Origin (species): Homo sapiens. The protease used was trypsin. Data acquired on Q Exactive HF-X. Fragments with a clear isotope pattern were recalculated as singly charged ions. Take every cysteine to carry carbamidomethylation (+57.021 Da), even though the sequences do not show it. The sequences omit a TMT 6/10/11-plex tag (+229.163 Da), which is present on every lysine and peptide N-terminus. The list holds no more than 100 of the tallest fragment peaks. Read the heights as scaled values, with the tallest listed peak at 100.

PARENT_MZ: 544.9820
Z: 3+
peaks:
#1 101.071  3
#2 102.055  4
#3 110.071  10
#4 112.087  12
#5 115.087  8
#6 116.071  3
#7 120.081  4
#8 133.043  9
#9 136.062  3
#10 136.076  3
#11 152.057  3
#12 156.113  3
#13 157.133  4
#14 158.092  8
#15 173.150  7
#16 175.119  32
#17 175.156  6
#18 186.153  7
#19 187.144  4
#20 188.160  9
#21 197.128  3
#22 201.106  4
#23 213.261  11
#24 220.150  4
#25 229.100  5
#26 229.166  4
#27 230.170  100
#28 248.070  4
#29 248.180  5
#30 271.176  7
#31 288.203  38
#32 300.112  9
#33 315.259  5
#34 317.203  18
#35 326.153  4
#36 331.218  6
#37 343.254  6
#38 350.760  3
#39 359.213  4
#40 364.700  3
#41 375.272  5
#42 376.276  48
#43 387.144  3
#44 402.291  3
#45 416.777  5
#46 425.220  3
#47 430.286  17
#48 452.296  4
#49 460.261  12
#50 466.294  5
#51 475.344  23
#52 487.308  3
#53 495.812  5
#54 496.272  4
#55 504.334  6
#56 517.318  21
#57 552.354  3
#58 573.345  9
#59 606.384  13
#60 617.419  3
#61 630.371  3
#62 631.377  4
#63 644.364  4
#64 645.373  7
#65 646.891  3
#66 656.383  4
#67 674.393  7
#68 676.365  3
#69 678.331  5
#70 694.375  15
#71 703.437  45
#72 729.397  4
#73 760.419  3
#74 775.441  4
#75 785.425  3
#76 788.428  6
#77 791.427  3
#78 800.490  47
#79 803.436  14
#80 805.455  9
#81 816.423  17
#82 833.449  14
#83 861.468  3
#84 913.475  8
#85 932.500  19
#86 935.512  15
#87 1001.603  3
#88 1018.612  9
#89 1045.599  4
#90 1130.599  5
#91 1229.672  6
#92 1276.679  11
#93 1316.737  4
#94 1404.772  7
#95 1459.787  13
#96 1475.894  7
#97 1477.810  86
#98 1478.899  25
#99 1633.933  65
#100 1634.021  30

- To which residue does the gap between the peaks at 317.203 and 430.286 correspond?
  The separation is 113.083, consistent with leucine or isoleucine (L/I) at residue mass 113.084.

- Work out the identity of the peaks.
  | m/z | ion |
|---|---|
| 376.276 | y1 +K |
| 475.344 | y2 +V |
| 606.384 | y3 +M |
| 703.437 | y4 +P |
| 800.490 | y5 +P |
| 1316.737 | y9 |
| 317.203 | b1 +S |
| 430.286 | b2 +L |
| 517.318 | b3 +S |
| 833.449 | b5 +CR |
| 816.423 | b5-NH3 |
| 913.475 | b6-NH3 |
| 402.291 | a2 |
| 805.455 | a5 |
| 326.153 | internal PPM |
| 425.220 | internal PPMV |
| 112.087 | R-NH3 immonium |
| 133.043 | C(cam) immonium |
| 230.170 | cleaved tag |

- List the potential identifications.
  SLSCRPPMVK
Estimated confidence: 99%

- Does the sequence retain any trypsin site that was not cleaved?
  It has none.

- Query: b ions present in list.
  b1, b2, b3 and b5.